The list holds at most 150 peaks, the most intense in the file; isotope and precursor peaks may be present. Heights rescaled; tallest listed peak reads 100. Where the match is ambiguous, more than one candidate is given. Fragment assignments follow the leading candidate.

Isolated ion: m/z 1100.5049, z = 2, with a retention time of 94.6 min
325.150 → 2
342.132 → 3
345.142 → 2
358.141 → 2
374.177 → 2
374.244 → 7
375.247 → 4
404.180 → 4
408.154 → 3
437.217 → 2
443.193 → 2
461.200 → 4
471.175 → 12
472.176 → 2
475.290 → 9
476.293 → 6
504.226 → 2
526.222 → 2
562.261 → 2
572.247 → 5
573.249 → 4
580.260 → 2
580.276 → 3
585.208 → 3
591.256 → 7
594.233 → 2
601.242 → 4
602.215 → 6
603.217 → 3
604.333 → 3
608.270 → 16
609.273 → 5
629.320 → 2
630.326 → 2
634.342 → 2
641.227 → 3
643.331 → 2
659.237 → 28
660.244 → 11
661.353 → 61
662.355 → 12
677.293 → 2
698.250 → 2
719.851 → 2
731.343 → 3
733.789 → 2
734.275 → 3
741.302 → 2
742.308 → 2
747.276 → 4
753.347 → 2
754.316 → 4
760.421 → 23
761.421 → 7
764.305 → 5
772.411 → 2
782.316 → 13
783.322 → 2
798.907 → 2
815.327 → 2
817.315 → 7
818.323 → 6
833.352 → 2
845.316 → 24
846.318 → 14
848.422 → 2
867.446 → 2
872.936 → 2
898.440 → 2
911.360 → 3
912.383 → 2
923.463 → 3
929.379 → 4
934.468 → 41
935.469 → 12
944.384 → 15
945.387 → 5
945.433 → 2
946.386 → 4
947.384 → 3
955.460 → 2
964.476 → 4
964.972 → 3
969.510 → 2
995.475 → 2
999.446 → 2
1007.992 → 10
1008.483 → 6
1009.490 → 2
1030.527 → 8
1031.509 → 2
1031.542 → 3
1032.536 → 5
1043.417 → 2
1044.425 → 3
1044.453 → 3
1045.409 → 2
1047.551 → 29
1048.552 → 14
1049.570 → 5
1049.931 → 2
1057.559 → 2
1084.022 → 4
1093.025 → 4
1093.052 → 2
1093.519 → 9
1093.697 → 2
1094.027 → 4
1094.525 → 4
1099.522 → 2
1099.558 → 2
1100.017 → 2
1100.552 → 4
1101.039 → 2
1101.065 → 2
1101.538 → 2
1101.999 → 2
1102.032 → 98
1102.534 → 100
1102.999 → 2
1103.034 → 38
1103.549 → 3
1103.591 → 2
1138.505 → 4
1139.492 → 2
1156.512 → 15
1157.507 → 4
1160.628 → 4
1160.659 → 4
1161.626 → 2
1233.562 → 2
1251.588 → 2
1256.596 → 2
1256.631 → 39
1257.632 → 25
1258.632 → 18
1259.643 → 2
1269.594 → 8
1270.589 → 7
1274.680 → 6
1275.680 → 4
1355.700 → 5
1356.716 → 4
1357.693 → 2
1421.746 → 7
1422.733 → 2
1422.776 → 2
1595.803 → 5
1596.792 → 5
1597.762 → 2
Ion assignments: {"342.132": "b3", "358.141": "internal-PEM", "471.175": "b4", "472.176": "b4 13C", "601.242": "internal-PEMGW", "602.215": "b5", "603.217": "b5 13C", "641.227": "b6-H2O", "659.237": "b6", "660.244": "b6 13C", "845.316": "b7", "846.318": "b7 13C", "944.384": "b8", "945.387": "b8 13C", "946.386": "b8 13C2", "947.384": "b8 13C3", "1030.527": "y10", "1256.631": "y12", "1257.632": "y12 13C", "1258.632": "y12 13C2", "1259.643": "y12 13C3", "1355.700": "y13"}
Rank 1: [+42.0106]-SDPEMGWVPEPPTMTLGASR (0.90)
Elemental formula: C95H146N24O32S2
Calculated mass: 2198.9976 Da
Error: -1.1 ppm
Cleavages seen: 7 of 19
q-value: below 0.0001
Order taken from the database: S1-P3, P9-E10, P11-R20

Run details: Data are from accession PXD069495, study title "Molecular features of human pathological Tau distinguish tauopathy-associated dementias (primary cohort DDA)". Sample from Homo sapiens. Proteolysis: trypsin. Recorded on timsTOF Pro.